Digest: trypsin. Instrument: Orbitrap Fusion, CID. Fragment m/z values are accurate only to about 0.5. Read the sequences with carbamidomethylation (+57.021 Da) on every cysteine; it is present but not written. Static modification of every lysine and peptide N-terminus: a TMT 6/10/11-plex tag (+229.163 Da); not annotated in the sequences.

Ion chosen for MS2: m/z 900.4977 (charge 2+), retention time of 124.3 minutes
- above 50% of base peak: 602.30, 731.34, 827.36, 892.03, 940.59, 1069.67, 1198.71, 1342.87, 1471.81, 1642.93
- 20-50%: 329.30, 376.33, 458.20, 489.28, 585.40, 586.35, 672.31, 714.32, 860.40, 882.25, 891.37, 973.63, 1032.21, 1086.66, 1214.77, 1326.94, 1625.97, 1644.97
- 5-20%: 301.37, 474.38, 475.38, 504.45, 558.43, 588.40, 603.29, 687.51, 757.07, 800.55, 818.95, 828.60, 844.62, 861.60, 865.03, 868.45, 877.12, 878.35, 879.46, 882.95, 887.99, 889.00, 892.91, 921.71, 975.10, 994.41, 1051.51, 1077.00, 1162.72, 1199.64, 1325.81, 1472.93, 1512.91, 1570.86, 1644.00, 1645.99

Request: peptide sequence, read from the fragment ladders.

Precursor at m/z 900.4977 and 2+, hence neutral mass 1798.981 Da.

y ladder, read from the C-terminal end, beginning with water plus a proton (19.018):
y? 474.38: +455.36 = residues not identified by this step
y? 602.30: +127.92 = Q
y? 731.34: +129.04 = E
y? 860.40: +129.06 = E
y? 973.63: +113.23 = L/I
y? 1086.66: +113.03 = L/I
y? 1214.77: +128.11 = Q
y? 1342.87: +128.10 = Q
y? 1471.81: +128.94 = E
From the last y ion to the whole peptide (MH+): 328.18 = V with the terminal +229.16

Take a proton (1.007) as the start and read the b series from the N-terminus:
b1 329.30: +328.29 = V with the terminal +229.16
b2 458.20: +128.90 = E
b3 586.35: +128.15 = Q
b4 714.32: +127.97 = Q
b5 827.36: +113.04 = L/I
b6 940.59: +113.23 = L/I
b7 1069.67: +129.08 = E
b8 1198.71: +129.04 = E
b9 1326.94: +128.23 = Q
b10 1512.91: +185.97 = W
b11 1625.97: +113.06 = L/I
Remaining mass between the last b ion and MH+ - H2O: 156.01 = R

The sequence assigned to this spectrum is VEQQLLEEQWLR, and its computed mass is 1798.978 Da. Note that the steps do not separate L from I.

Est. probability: 99%
Annotation: a1+ (301.37) | b1+ (329.30) | b2+ (458.20) | y3+ (474.38) | a3+ (558.43) | y4-NH3+ (585.40) | b3+ (586.35) | y4+ (602.30) | y4+ 13C (603.29) | b4+ (714.32) | y5+ (731.34) | b5+ (827.36) | y6+ (860.40) | precursor-H2O++ (891.37) | b6+ (940.59) | y7+ (973.63) | b7-H2O+ (1051.51) | b7+ (1069.67) | y8+ (1086.66) | b8+ (1198.71) | b8+ 13C (1199.64) | y9+ (1214.77) | y10-NH3+ (1325.81) | b9+ (1326.94) | y10+ (1342.87) | y11+ (1471.81) | y11+ 13C (1472.93) | b10+ (1512.91) | b11+ (1625.97)